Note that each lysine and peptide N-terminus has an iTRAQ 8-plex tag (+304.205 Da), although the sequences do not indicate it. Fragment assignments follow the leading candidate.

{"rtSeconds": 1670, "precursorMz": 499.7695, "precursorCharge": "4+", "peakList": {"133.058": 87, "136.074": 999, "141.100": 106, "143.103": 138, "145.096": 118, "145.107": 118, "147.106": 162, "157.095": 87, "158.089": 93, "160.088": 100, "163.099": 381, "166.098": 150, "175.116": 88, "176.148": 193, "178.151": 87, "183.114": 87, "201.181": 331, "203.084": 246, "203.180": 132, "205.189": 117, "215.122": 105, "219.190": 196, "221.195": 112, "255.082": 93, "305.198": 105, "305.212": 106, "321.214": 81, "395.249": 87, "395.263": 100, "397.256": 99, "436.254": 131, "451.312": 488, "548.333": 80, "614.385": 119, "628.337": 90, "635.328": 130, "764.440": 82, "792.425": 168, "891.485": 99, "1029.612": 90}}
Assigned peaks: {"y1 +K": 451.312, "y2 +Y": 614.385, "b1 +M": 436.254, "b5": 792.425, "b6 +V": 891.485, "immonium Y": 136.074, "tag ion": 305.212}
First choice: MLGGEVVGGDYYK - high
Calculated monoisotopic mass: 1995.0597 Da | Mass error: -5.4 ppm | Matched intensity: 33% | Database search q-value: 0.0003 | Neutral mass: 1995.049 Da | Order not fixed by the main ion series: L2-E5, V7-Y11

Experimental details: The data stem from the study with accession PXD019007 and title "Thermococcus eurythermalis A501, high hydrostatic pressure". Sample organism: Thermococcus eurythermalis. The sample: strain: A501; material: cells; medium: Thermococcales rich medium; genome: CP008887-CP008888. Proteolytic enzyme: trypsin. Instrument: TripleTOF 5600.